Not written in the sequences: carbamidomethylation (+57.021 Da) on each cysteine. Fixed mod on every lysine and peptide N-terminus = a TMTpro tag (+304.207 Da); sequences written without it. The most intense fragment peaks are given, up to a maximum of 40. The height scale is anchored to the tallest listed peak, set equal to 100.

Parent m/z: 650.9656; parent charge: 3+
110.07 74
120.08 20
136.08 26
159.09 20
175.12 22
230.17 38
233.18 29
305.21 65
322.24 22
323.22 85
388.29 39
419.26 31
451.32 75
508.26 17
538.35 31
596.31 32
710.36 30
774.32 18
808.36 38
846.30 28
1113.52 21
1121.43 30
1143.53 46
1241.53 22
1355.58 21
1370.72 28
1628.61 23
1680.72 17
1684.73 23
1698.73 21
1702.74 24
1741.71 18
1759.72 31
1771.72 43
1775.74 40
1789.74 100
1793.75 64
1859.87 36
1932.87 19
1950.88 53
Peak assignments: 120.08 (F immonium), 136.08 (Y immonium), 305.21 (whole tag), 419.26 (b1), 451.32 (y1), 538.35 (y2), 846.30 (b4), 1121.43 (b6), 1241.53 (y7-NH3), 1355.58 (y8-NH3), 1950.88 (prec)
Interpretation: NCNDFQYESK and a calcium ion in place of two protons (+37.947 Da), position not fixed by the fragments 90%
Species: Rattus norvegicus

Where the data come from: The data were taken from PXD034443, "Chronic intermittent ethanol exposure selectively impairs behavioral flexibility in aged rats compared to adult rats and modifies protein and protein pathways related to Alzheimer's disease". Source organism: Rattus norvegicus. The sample was digested using trypsin. The spectra were recorded on Q Exactive HF.